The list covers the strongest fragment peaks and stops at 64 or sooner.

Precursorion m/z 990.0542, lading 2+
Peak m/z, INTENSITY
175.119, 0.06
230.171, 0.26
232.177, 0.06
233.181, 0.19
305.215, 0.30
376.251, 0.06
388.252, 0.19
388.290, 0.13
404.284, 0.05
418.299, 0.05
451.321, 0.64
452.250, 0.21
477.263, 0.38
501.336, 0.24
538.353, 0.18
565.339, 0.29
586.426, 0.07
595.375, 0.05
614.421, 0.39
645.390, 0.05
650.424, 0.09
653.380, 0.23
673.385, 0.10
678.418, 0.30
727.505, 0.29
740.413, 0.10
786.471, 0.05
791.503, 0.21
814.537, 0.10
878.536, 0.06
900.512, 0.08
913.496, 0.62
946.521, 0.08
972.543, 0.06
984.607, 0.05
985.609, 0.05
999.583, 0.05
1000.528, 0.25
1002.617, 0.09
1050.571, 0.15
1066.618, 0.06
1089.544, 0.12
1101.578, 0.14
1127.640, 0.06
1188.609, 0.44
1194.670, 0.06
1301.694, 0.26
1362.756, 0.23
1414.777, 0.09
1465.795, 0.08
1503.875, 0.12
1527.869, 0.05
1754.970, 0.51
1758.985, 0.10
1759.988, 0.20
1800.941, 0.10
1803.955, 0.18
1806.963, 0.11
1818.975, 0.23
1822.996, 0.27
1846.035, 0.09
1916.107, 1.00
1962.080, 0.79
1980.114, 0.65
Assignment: [TMTpro]-M[Oxidation]LIISTSPYSDK[TMTpro]
Certainty: secure
Lower-ranked matches: none in contention
Theoretical neutral mass: 1978.0942 Da
Mass error: -0.2 ppm
Bond coverage: 9 of 11
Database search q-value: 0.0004
Organism: Python bivittatus
Residues the ladder does not order: P8-Y9, S10-D11
Fragment annotation: 451.321 y1; 653.380 y3; 913.496 y5; 1000.528 y6; 1101.578 y7; 1188.609 y8; 1301.694 y9; 1414.777 y10; 1527.869 y11; 452.250 b1; 565.339 b2; 678.418 b3; 791.503 b4; 878.536 b5; 1066.618 b7; 501.336 b2-CH4SO; 614.421 b3-CH4SO; 727.505 b4-CH4SO; 814.537 b5-CH4SO; 1002.617 b7-CH4SO; 650.424 a3; 305.215 whole tag

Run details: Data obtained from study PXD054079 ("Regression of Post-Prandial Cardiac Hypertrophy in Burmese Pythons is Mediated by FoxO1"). The origin of the sample is Python bivittatus. The study asks how post-prandial cardiac hypertrophy in Burmese pythons regresses during fasting after a meal. Python ventricular tissue from several feeding timepoints (2 pythons per timepoint, 2 preparations per ventricle) was profiled by TMT-based proteomics alongside transcriptomics, and FoxO1 function was tested in cultured cardiomyocytes treated with post-fed python plasma. Digestion was done with trypsin. The peptides were measured on Q Exactive HF-X. Where isotope peaks gave a fragment's charge, it was converted to its singly charged m/z.